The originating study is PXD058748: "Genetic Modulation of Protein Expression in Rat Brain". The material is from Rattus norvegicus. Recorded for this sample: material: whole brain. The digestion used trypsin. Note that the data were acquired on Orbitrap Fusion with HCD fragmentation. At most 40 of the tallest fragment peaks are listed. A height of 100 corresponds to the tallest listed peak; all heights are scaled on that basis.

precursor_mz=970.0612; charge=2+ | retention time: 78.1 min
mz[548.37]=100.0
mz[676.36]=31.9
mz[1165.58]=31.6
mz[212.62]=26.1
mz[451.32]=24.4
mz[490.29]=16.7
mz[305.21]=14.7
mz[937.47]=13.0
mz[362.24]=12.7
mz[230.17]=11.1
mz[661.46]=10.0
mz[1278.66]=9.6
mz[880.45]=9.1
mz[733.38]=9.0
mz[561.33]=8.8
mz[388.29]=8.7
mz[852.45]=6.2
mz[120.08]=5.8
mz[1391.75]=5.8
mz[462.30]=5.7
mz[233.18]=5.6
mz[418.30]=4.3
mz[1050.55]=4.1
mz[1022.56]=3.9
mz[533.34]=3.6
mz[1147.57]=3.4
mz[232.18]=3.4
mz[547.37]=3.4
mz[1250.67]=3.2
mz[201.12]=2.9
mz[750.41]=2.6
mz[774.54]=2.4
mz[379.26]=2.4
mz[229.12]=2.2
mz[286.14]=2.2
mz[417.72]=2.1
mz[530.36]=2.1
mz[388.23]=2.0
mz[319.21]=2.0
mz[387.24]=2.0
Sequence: [TMTpro]-GQADGFGLDILPK[TMTpro] [firm, 99%]
Mods: a TMTpro tag on the N-terminus and a TMTpro tag on K13
Elemental formula: C76[13C]14H145N17[15N]4O25
Calculated monoisotopic mass: 1938.1072 Da
Cleavages seen: 12 of 12
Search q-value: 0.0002
Organism: Rattus norvegicus
Observed mass: 1938.108 Da
Order not fixed by the main ion series: none
Fragment matches:
mz[548.37]=100.0 (y2)
mz[676.36]=31.9 (b4)
mz[1165.58]=31.6 (b9)
mz[212.62]=26.1 (unassigned)
mz[451.32]=24.4 (y1)
mz[490.29]=16.7 (b2)
mz[305.21]=14.7 (intact tag)
mz[937.47]=13.0 (b7)
mz[362.24]=12.7 (b1)
mz[230.17]=11.1 (unassigned)
mz[661.46]=10.0 (y3)
mz[1278.66]=9.6 (b10)
mz[880.45]=9.1 (b6)
mz[733.38]=9.0 (b5)
mz[561.33]=8.8 (b3)
mz[388.29]=8.7 (unassigned)
mz[852.45]=6.2 (a6)
mz[120.08]=5.8 (imm F)
mz[1391.75]=5.8 (b11)
mz[462.30]=5.7 (a2)
mz[233.18]=5.6 (unassigned)
mz[418.30]=4.3 (unassigned)
mz[1050.55]=4.1 (b8)
mz[1022.56]=3.9 (a8)
mz[533.34]=3.6 (a3)
mz[1147.57]=3.4 (b9-18)
mz[232.18]=3.4 (unassigned)
mz[547.37]=3.4 (unassigned)
mz[1250.67]=3.2 (a10)
mz[201.12]=2.9 (internal-LD-28)
mz[750.41]=2.6 (unassigned)
mz[774.54]=2.4 (y4)
mz[379.26]=2.4 (unassigned)
mz[229.12]=2.2 (internal-LD)
mz[286.14]=2.2 (internal-GLD)
mz[417.72]=2.1 (unassigned)
mz[530.36]=2.1 (y2-18)
mz[388.23]=2.0 (unassigned)
mz[319.21]=2.0 (unassigned)
mz[387.24]=2.0 (unassigned)